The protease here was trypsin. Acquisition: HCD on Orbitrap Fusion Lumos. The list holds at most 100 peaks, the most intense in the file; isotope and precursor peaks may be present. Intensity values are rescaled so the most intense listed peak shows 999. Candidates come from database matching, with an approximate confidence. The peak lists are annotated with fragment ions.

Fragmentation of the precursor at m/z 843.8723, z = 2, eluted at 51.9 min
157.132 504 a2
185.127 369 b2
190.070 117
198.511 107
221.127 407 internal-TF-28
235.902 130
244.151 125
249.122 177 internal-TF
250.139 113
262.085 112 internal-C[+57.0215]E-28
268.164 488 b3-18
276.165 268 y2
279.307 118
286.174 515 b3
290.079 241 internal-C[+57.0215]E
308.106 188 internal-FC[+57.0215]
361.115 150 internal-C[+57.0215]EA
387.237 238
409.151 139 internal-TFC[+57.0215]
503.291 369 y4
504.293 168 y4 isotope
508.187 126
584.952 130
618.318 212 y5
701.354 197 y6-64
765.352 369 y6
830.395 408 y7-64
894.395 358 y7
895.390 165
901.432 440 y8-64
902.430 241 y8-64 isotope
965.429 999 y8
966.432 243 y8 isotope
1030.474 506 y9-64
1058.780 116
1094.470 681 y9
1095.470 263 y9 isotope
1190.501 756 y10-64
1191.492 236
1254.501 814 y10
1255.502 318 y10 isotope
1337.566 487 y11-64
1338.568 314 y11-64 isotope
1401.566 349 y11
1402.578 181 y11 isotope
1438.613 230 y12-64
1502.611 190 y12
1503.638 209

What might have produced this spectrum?
1. ALTFC[+57.0215]EAEM[+15.9949]DNLTR, 0.99

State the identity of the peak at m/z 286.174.
The peak at m/z 286.174 is the ion b3, which here means the first 3 residues (ALT), charge 1+.

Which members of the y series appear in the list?
y2, y4, y5, y6, y7, y8, y9, y10, y11 and y12.

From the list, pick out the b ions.
b2 and b3.